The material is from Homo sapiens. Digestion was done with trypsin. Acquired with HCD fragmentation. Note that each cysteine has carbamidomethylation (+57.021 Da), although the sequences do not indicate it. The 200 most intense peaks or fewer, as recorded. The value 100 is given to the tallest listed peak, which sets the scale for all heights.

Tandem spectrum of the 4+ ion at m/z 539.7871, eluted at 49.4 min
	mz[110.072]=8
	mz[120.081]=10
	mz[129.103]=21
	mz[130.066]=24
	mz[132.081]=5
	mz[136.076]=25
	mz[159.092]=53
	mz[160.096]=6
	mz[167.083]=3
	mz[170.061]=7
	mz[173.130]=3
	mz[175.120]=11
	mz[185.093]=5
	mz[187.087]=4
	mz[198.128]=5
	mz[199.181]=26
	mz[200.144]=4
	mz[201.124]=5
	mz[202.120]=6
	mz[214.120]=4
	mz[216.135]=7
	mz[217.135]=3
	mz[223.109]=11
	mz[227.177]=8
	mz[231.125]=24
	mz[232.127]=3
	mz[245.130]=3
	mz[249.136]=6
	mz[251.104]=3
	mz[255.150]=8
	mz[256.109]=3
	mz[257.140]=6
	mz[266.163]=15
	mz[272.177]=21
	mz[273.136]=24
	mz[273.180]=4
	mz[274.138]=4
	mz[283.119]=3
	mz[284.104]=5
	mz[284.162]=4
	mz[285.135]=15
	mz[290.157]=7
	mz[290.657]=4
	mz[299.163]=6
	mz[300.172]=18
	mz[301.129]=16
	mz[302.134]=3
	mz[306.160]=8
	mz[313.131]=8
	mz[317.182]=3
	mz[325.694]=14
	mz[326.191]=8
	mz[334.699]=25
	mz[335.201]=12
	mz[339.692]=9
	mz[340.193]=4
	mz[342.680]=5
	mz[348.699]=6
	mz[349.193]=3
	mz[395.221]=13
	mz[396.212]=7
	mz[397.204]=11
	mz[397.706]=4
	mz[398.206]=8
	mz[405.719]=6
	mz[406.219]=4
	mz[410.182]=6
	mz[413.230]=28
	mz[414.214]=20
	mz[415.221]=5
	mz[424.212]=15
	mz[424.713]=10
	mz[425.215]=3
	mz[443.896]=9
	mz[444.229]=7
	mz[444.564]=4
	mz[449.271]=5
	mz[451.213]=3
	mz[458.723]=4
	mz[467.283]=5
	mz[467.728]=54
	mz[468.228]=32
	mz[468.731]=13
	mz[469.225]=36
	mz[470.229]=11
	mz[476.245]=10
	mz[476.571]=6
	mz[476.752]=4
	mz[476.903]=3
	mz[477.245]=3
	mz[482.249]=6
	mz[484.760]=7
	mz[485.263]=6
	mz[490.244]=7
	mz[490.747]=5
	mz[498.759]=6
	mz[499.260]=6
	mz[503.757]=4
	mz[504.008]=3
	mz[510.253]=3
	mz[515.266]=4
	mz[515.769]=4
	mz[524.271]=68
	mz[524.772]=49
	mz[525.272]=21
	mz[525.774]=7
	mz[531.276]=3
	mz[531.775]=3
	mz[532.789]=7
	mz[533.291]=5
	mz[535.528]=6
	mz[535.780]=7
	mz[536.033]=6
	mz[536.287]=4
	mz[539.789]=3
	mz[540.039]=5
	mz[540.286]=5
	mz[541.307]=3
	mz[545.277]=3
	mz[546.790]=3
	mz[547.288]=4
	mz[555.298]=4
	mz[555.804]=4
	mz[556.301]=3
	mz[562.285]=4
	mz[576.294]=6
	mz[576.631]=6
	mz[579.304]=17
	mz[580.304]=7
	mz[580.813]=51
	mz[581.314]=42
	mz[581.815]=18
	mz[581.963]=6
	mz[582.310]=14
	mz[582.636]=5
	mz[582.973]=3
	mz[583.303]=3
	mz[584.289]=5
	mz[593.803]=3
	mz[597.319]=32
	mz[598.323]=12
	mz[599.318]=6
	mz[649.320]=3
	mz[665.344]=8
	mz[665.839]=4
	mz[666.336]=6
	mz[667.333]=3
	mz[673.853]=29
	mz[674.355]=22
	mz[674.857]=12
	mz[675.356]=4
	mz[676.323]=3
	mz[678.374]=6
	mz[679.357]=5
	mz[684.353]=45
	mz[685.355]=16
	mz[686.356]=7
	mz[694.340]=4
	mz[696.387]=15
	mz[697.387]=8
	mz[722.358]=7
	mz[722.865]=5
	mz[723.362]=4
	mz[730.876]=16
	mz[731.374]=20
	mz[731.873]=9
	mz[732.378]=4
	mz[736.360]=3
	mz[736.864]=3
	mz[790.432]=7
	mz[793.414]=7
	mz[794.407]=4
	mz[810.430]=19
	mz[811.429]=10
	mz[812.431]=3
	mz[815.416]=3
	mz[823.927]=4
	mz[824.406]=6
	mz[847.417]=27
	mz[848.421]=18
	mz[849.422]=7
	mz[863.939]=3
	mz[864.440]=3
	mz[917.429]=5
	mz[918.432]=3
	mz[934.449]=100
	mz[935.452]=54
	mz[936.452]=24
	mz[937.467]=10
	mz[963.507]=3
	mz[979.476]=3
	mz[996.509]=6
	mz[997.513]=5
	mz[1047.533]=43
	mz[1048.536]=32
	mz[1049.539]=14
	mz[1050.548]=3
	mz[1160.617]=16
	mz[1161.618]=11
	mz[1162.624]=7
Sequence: KHFPSVNWLISYSKYMR - confident
Mods: none | Formula: C102H150N26O24S | Theoretical neutral mass: 2155.1037 Da | Precursor error: +7.2 ppm | Bond coverage: 14 of 16 | Precursor neutral mass: 2155.119 Da | Order not fixed by the main ion series: K1-H2, S13-K14
Annotated peaks: 934.449 y(7)+; 524.271 y(8)++; 935.452 y(7)+ 13C; 467.728 y(7)++; 159.092 imm. W; 580.813 y(9)++; 524.772 y(8)++ 13C; 684.353 y(5)+; 1047.533 y(8)+; 581.314 y(9)++ 13C; 469.225 y(3)+; 597.319 b(5)+; 468.228 y(7)++ 13C; 1048.536 y(8)+ 13C; 673.853 y(10)++; 413.230 b(3)+; 847.417 y(6)+; 199.181 int. LI-CO; 136.076 imm. Y; 273.136 int. NW-CO; 936.452 y(7)+ 13C2; 674.355 y(10)++ 13C; 525.272 y(8)++ 13C2; 272.177 int. WL-CO; 414.214 int. NWL; 731.374 y(11)++ 13C; 810.430 b(7)+; 581.815 y(9)++ 13C2; 300.172 int. WL; 848.421 y(6)+ 13C; 579.304 b(5)-H2O+; 301.129 int. NW; 685.355 y(5)+ 13C; 730.876 y(11)++; 1160.617 y(9)+; 424.212 y(6)++; 696.387 b(6)+; 266.163 b(2)+; 285.135 int. HF; 1049.539 y(8)+ 13C2; 468.731 y(7)++ 13C2; 395.221 b(3)-H2O+; 674.857 y(10)++ 13C2; 598.323 b(5)+ 13C; 223.109 int. SY-CO; 397.204 b(7)-NH3++; 470.229 y(3)+ 13C; 1161.618 y(9)+ 13C; 175.120 y(1)+; 424.713 y(6)++ 13C; 811.429 b(7)+ 13C; 120.081 imm. F; 339.692 b(6)-H2O++; 731.873 y(11)++ 13C2; 227.177 int. LI; 110.072 imm. H; 398.206 int. PSVN; 697.387 b(6)+ 13C; 306.160 y(2)+; 665.344 y(10)-NH3++; 535.780 precursor-NH3++++ 13C; 290.157 b(5)-H2O++; 490.244 b(8)-NH3++; 849.422 y(6)+ 13C2; 525.774 y(8)++ 13C3; 722.358 y(11)-NH3++; 1162.624 y(9)+ 13C2; 580.304 b(5)-H2O+ 13C; 686.356 y(5)+ 13C2; 216.135 int. SK; 678.374 b(6)-H2O+; 996.509 b(8)+; 257.140 int. HF-CO; 348.699 b(6)++; 666.336 y(5)-H2O+; 249.136 b(2)-NH3+; 498.759 b(8)++; 499.260 b(8)++ 13C; 536.033 precursor-NH3++++ 13C2; 160.096 imm. W 13C; 299.163 b(5)++; 405.719 b(7)++; 535.528 precursor-NH3++++; 679.357 b(6)-NH3+; 997.513 b(8)+ 13C; 342.680 y(5)++; 415.221 int. NWL 13C; 201.124 int. IS; 185.093 int. PS; 540.039 precursor++++ 13C; 540.286 precursor++++ 13C2; 917.429 y(7)-NH3+; 722.865 y(11)-NH3++ 13C; 490.747 b(8)-NH3++ 13C; 584.289 int. PSVNW; 555.298 b(9)++; 284.162 int. PSV; 732.378 y(11)++ 13C3; 290.657 b(5)-H2O++ 13C; 458.723 y(7)-H2O++; 665.839 y(10)-NH3++ 13C; 397.706 b(7)-NH3++ 13C; 555.804 b(9)++ 13C; 406.219 b(7)++ 13C; 515.769 y(8)-H2O++ 13C; 723.362 y(11)-NH3++ 13C2; 547.288 b(9)-NH3++ 13C; 273.180 int. WL-CO 13C; 536.287 precursor-NH3++++ 13C3; 515.266 y(8)-H2O++; 675.356 y(10)++ 13C3; 340.193 b(6)-H2O++ 13C; 274.138 int. NW-CO 13C; 214.120 int. VN; 823.927 y(13)++; 864.440 y(14)-NH3++ 13C; 451.213 y(3)-H2O+; 173.130 int. IS-CO; 812.431 b(7)+ 13C2; 815.416 y(13)-NH3++; 539.789 precursor++++; 1050.548 y(8)+ 13C3; 546.790 b(9)-NH3++; 217.135 int. FP-CO; 245.130 int. FP; 251.104 int. SY; 425.215 y(6)++ 13C2; 167.083 int. PS-H2O; 918.432 y(7)-NH3+ 13C; 556.301 b(9)++ 13C2; 302.134 int. NW 13C; 863.939 y(14)-NH3++; 979.476 b(8)-NH3+